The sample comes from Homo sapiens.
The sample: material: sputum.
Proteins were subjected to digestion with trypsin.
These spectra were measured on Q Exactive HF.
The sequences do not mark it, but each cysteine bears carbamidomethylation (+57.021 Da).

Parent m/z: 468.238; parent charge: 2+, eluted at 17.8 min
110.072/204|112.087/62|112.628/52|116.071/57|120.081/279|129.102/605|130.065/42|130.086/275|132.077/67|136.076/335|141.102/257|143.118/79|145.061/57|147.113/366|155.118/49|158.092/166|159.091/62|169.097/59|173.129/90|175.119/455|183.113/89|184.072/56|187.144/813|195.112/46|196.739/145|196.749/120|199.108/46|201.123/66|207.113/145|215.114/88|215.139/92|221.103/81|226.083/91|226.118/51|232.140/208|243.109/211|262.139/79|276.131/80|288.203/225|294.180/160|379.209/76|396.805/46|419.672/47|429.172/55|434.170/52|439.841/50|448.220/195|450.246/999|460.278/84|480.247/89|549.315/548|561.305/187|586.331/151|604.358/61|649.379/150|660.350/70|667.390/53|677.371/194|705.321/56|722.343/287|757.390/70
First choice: GSNQVAFGR, 99%
Calculated monoisotopic mass: 934.4621 Da
Bond coverage: 7 of 8
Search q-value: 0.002
Measured neutral mass: 934.461 Da
Termini: one end was not made by the enzyme
Residues whose order the peaks leave open: G1-S2
Assigned peaks:
110.072/204 none|112.087/62 imm R-NH3|112.628/52 none|116.071/57 none|120.081/279 imm F|129.102/605 none|130.065/42 none|130.086/275 none|132.077/67 none|136.076/335 none|141.102/257 none|143.118/79 none|145.061/57 b2|147.113/366 none|155.118/49 none|158.092/166 y1-NH3|159.091/62 none|169.097/59 none|173.129/90 none|175.119/455 y1|183.113/89 none|184.072/56 none|187.144/813 none|195.112/46 none|196.739/145 none|196.749/120 none|199.108/46 none|201.123/66 none|207.113/145 none|215.114/88 y2-NH3|215.139/92 none|221.103/81 none|226.083/91 none|226.118/51 none|232.140/208 y2|243.109/211 none|262.139/79 none|276.131/80 none|288.203/225 none|294.180/160 none|379.209/76 y3|396.805/46 none|419.672/47 none|429.172/55 none|434.170/52 none|439.841/50 none|448.220/195 none|450.246/999 y4|460.278/84 none|480.247/89 none|549.315/548 y5|561.305/187 none|586.331/151 none|604.358/61 none|649.379/150 none|660.350/70 y6-NH3|667.390/53 none|677.371/194 y6|705.321/56 none|722.343/287 none|757.390/70 none